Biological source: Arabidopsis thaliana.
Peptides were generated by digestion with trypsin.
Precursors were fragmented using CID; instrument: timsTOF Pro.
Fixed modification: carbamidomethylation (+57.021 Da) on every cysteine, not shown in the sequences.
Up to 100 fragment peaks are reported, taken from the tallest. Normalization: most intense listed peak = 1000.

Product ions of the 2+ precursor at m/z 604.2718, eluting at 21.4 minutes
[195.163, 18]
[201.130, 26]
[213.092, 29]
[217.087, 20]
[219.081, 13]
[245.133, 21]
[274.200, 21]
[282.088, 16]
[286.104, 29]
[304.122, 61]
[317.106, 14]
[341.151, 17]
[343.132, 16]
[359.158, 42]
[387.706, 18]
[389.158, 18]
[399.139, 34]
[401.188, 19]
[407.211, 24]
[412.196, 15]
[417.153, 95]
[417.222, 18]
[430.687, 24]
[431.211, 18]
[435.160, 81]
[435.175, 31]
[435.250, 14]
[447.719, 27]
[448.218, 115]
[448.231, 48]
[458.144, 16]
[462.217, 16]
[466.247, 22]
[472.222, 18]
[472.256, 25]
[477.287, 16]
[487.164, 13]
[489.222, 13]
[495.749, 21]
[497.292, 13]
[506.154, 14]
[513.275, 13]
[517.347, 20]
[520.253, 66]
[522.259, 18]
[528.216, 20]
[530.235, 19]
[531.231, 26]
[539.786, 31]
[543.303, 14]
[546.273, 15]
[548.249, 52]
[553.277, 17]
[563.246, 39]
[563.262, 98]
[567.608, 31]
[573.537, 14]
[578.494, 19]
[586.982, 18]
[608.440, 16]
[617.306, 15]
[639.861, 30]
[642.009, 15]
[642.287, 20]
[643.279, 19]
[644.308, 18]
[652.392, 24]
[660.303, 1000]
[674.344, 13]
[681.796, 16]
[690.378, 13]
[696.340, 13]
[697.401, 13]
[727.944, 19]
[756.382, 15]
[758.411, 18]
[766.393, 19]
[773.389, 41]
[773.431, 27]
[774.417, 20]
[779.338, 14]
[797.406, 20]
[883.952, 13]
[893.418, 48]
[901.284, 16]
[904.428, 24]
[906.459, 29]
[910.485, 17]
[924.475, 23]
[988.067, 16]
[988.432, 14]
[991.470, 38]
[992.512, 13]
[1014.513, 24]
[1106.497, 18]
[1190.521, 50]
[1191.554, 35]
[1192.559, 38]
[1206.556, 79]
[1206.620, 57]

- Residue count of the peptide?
  Its length is 11 residues.

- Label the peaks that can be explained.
  448.218 is y4 | 563.246 is y5 | 660.303 is y6 | 773.389 is y7 | 904.428 is y8 | 991.470 is y9 | 217.087 is b2 | 304.122 is b3 | 435.160 is b4 | 548.249 is b5 | 642.287 is y6-H2O | 643.279 is y6-NH3 | 286.104 is b3-H2O | 417.153 is b4-H2O | 530.235 is b5-H2O | 520.253 is a5 | 213.092 is PN[+0.9840] internal | 219.081 is SM internal | 245.133 is MI internal

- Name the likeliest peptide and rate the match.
  1) SESMIPN[+0.9840]GSER	almost certain, 98%

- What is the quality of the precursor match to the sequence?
  The theoretical value, m/z 604.2666, yields a relative error of +8.6 ppm.